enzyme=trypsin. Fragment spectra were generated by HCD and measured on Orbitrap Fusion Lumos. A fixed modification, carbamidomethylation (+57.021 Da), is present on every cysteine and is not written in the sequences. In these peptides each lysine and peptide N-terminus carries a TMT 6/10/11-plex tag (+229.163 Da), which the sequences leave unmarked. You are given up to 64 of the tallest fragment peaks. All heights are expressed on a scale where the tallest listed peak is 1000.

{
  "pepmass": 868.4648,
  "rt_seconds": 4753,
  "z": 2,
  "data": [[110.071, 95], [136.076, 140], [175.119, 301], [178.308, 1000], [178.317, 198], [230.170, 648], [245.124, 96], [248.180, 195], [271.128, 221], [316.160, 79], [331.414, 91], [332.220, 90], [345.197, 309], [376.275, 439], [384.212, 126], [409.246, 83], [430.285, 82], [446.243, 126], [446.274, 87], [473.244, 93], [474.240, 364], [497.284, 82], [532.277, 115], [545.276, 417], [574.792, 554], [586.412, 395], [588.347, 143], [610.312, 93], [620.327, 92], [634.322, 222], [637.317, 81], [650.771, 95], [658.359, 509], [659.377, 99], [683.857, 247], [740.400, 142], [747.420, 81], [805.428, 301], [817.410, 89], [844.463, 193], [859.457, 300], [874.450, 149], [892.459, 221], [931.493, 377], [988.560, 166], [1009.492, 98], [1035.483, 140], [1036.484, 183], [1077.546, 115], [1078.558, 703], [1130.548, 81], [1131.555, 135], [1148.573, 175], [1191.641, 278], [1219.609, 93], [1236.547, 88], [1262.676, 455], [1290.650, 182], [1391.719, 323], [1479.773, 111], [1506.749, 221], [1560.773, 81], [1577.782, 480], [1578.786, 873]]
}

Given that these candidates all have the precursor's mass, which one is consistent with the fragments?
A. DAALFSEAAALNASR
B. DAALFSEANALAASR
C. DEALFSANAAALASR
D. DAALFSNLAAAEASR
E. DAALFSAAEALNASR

C, sequence DEALFSANAAALASR.

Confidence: 99%
Peak labels:
y11: 1078.558
whole tag: 230.170
b4: 658.359
y13: 1262.676
b3: 545.276
y10: 931.493
b2: 474.240
y14: 1391.719
b1: 345.197
b5: 805.428
y1: 175.119
prec-H2O++: 859.457
y12: 1191.641
b6: 892.459
y9: 844.463
b11: 1290.650
b9: 1148.573
b6-H2O: 874.450
y6: 588.347
b9-NH3: 1131.555
a2: 446.243
b8: 1077.546
y7: 659.377
y2-NH3: 245.124
b10: 1219.609
y4: 446.274
y3-NH3: 316.160